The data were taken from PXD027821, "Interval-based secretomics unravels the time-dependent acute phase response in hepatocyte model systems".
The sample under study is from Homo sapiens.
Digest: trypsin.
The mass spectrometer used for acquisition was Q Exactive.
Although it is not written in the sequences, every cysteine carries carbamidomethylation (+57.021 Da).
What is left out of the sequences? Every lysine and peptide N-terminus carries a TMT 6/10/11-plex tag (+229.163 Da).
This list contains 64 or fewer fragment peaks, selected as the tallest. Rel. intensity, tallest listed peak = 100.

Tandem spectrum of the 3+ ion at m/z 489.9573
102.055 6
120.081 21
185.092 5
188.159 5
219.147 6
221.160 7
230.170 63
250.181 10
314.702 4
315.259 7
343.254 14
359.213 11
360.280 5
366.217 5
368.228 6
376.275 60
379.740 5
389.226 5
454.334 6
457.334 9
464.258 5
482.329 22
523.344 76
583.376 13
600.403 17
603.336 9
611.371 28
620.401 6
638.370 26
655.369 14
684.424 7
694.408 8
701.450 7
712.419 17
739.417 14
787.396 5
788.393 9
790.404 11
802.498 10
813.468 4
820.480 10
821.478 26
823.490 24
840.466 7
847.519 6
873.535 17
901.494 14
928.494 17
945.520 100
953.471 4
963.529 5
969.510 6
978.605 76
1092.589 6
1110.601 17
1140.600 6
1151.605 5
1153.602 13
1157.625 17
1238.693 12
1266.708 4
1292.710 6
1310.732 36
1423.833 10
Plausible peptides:
#1 IRETTDFK 0.99
Modifications: only the fixed ones
Precursor error: +0.1 ppm
Intensity explained: 52%
Bond coverage: 7 of 7
From protein: Filamin-B (FLNB, O75369)
Location: 469-476
Species: Homo sapiens
What each peak is: 102.055 = Imm-E; 120.081 = Imm-F; 230.170 = whole tag; 250.181 = b2 2+; 314.702 = b3 2+; 315.259 = a1; 343.254 = b1; 376.275 = y1; 464.258 = b6-H2O 2+; 482.329 = b2-NH3; 523.344 = y2; 600.403 = a3; 611.371 = b3-NH3; 638.370 = y3; 712.419 = b4-NH3; 739.417 = y4; 813.468 = b5-NH3; 840.466 = y5; 928.494 = b6-NH3; 945.520 = b6; 969.510 = y6; 1092.589 = b7